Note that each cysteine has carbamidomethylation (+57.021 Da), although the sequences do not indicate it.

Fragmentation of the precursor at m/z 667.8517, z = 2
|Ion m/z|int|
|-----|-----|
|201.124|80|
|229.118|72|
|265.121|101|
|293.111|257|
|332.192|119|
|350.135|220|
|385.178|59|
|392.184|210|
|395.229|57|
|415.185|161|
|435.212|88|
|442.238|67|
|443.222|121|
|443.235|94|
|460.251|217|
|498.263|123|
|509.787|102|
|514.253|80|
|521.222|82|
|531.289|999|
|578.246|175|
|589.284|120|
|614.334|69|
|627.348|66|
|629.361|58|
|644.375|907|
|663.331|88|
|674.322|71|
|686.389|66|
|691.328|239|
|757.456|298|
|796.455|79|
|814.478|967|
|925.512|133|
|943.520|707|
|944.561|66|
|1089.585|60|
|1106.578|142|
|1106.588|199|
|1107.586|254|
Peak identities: 201.124 -> a2 | 229.118 -> b2 | 265.121 -> internal-YE-CO | 293.111 -> internal-YE | 332.192 -> y3 | 350.135 -> internal-YEG | 392.184 -> b3 | 442.238 -> y4-H2O | 443.222 -> y4-NH3 | 460.251 -> y4 | 521.222 -> b4 | 531.289 -> y5 | 578.246 -> b5 | 627.348 -> y6-NH3 | 644.375 -> y6 | 663.331 -> a6 | 691.328 -> b6 | 757.456 -> y7 | 814.478 -> y8 | 925.512 -> y9-H2O | 943.520 -> y9 | 1106.588 -> y10 | 1107.586 -> y10 M+1
Matches:
* DLYEGLLAQNAK (confidence 99%)
Modified residues: none
Theoretical neutral mass: 1333.6878 Da
Precursor error: +0.8 ppm
Matched intensity: 81%
Cleavages seen: 8 of 11
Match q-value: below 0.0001
From protein: Oligopeptide ABC transporter, periplasmic oligopeptide-binding protein (BruAb2_0685, Q577U2)
Location: 52-63
Protein's organism: Brucella abortus
Neutral mass: 1333.689 Da

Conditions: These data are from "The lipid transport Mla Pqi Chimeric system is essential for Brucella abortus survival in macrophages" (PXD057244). The sample originates from Brucella abortus. The protease used was trypsin. Measurements were performed with timsTOF Pro as the instrument.